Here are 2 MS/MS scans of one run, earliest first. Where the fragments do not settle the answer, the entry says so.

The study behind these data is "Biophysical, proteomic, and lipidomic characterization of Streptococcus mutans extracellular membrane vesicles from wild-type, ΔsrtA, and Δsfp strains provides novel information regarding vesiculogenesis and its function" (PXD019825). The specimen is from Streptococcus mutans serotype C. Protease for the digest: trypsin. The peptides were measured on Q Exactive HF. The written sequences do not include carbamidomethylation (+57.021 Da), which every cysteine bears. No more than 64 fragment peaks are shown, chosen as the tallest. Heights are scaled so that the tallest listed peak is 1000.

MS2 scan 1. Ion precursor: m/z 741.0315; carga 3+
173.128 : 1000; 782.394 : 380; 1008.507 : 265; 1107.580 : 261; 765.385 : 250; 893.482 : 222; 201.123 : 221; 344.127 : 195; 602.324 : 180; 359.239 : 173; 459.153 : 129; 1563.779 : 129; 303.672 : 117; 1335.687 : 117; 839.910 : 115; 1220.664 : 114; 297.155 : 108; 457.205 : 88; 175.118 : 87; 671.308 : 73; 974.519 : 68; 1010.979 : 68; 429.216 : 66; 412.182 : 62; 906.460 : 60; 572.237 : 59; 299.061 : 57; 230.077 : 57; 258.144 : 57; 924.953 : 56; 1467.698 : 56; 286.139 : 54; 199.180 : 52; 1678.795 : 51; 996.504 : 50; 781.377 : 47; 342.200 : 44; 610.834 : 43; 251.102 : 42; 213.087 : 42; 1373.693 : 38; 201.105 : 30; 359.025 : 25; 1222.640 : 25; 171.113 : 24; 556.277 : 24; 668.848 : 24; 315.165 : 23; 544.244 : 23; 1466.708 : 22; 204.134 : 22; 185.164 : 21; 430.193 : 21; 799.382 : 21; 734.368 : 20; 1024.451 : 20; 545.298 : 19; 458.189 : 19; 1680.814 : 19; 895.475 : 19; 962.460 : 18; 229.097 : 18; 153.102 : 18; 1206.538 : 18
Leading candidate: unknown

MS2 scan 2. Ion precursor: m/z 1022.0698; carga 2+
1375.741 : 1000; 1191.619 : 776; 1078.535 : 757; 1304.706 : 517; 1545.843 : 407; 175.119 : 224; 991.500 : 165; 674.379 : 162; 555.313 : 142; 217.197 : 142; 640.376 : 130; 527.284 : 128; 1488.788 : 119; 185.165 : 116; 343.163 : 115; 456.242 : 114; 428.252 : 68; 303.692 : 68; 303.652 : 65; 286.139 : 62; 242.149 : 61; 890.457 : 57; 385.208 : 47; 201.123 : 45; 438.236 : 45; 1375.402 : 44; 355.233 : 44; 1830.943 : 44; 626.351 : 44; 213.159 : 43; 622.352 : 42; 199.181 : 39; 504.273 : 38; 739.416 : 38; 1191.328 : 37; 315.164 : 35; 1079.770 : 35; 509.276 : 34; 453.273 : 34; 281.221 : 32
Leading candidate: no peptide assigned